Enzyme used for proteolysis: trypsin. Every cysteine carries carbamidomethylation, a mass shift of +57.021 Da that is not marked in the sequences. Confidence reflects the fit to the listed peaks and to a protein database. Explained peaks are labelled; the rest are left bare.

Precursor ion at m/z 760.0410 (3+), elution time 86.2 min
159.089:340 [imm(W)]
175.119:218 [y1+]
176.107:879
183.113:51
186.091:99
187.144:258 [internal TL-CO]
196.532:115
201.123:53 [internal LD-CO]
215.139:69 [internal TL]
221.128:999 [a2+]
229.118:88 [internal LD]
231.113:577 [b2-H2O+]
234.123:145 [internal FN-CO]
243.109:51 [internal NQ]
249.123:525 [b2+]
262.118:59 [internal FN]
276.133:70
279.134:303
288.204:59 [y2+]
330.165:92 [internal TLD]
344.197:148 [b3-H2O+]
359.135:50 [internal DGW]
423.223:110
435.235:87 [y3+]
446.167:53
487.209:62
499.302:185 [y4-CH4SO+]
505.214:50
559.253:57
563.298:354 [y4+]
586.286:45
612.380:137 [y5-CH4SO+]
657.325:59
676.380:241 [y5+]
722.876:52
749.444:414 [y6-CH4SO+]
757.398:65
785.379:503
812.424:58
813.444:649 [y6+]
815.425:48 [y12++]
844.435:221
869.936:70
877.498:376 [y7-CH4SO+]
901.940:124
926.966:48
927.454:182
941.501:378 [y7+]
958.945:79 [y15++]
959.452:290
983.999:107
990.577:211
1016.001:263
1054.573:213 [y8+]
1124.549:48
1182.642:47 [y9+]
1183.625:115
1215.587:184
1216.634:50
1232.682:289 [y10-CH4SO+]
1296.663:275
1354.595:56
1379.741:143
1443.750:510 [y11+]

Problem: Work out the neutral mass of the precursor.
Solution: 2277.101 Da, which is the difference m/z − 1.00728 multiplied by 3.

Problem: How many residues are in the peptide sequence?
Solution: The peptide is 18 residues long.

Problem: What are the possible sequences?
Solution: FTLDDGWFNQLQHIQM[Oxidation]LR
Certainty: very high

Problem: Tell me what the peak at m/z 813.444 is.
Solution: m/z 813.444 = y6+; the last 6 residues (HIQMLR), charge 1+.

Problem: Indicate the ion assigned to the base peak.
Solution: m/z 221.128 corresponds to a2+, i.e. the first 2 residues (FT), charge 1+, minus CO.

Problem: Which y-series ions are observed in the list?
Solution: y1, y2, y3, y4, y5, y6, y7, y8, y9, y11, y12 and y15.